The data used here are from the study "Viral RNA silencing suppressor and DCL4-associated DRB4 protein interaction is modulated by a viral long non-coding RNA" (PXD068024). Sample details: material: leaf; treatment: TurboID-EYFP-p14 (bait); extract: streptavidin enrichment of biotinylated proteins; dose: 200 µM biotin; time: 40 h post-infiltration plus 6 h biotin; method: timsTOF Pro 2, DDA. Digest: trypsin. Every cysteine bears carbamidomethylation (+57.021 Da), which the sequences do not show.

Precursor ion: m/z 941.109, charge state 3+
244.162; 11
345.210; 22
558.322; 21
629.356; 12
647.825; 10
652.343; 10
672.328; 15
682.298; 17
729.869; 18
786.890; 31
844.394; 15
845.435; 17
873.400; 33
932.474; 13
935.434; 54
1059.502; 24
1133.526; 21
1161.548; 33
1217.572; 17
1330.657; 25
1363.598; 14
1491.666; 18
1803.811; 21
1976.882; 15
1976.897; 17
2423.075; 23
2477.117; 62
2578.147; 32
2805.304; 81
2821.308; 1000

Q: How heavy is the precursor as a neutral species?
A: 2820.305 Da, calculated as (m/z − 1.00728) × 3.

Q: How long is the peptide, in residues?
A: It has 28 residues.

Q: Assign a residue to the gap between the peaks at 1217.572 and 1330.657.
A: The two peaks differ by 113.085; this matches leucine or isoleucine (L/I), residue mass 113.084.

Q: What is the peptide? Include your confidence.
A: NKGVDSANSSVTGIQNDDSSTDANVTPK (very high)

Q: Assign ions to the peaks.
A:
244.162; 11 y2+
345.210; 22 y3+
558.322; 21 y5+
629.356; 12 y6+
647.825; 10 ?
652.343; 10 ?
672.328; 15 b7+
682.298; 17 y13++
729.869; 18 b15++
786.890; 31 b16++
844.394; 15 b17++
845.435; 17 y8+
873.400; 33 b9+
932.474; 13 y9+
935.434; 54 precursor-NH3+++
1059.502; 24 b11+
1133.526; 21 ?
1161.548; 33 ?
1217.572; 17 b13+
1330.657; 25 b14+
1363.598; 14 y13+
1491.666; 18 y14+
1803.811; 21 ?
1976.882; 15 b20+
1976.897; 17 ?
2423.075; 23 y24+
2477.117; 62 b25+
2578.147; 32 b26+
2805.304; 81 ?
2821.308; 1000 precursor+